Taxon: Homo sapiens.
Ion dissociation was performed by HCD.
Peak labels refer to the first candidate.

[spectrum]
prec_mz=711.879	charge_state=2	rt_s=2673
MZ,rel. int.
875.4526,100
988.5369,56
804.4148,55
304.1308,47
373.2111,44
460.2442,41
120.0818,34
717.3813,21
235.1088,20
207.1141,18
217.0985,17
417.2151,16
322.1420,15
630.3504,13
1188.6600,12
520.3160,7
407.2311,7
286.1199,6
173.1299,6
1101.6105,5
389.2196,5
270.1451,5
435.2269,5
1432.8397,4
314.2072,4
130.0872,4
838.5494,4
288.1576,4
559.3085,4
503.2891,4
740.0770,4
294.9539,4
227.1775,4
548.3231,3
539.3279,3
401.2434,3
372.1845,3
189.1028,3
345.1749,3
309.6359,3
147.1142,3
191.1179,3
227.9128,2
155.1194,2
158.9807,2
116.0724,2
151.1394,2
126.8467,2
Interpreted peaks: y1 +K = 147.1142, y3 +PE = 373.2111, y4 +S = 460.2442, y5 +V = 559.3085, y6 +A = 630.3504, y7 +S = 717.3813, y8 +S = 804.4148, y9 +A = 875.4526, y10 +L = 988.5369, y12 +SL = 1188.6600, b2 +FS = 235.1088, b3 +S = 322.1420, b4 +L = 435.2269, y1-17 = 130.0872, b2-18 = 217.0985, b3-18 = 304.1308, b4-18 = 417.2151, a2 = 207.1141, a4 = 407.2311, int LL = 227.1775, int SSL-18 = 270.1451, int SSL = 288.1576, int SLL = 314.2072, int SSLL = 401.2434, imm F = 120.0818
ID: FSSLLASSAVSPEK
Reliability: 0.99
Mods: none | Monoisotopic mass: 1421.7402 Da | Explained intensity: 87% | Bonds covered: 11 of 13 | Species: Homo sapiens | Stretches of unproven order: F1-S2, P12-E13